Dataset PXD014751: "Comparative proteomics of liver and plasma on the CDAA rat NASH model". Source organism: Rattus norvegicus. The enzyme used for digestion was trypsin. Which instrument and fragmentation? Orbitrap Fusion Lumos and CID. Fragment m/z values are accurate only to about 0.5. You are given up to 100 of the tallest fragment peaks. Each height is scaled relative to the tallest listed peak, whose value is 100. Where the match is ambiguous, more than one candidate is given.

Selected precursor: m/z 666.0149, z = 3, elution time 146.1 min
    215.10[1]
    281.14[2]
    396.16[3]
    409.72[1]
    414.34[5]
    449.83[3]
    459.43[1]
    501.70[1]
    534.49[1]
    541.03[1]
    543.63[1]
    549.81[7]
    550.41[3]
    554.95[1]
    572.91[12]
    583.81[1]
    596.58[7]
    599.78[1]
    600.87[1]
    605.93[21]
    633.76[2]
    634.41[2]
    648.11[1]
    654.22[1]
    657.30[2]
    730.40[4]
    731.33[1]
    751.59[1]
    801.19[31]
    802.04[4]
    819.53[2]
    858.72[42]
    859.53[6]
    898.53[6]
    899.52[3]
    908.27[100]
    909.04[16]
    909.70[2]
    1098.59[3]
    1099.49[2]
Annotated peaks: y3 (396.16); b6++ (414.34); b7++ (449.83); y9++ (549.81); b5 (730.40); b5 isotope (731.33); b13++ (801.19); b14++ (858.72); b7 (898.53); b7 isotope (899.52); b15++ (908.27); y9 (1098.59); y9 isotope (1099.49)
Peptide matches: {"[+229.1629]-LGQSDPAPLQHQVDVY": "90%"}
Calculated mass: 1995.0264 Da; Explained intensity: 68%; Bonds covered: 6 of 15; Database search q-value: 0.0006; From protein: Transketolase (Tkt, P50137); Protein positions: 187-202; Organism: Rattus norvegicus; Cleavage: one end was not made by the enzyme; Order not shown by the fragments: L1-D5, P8-V13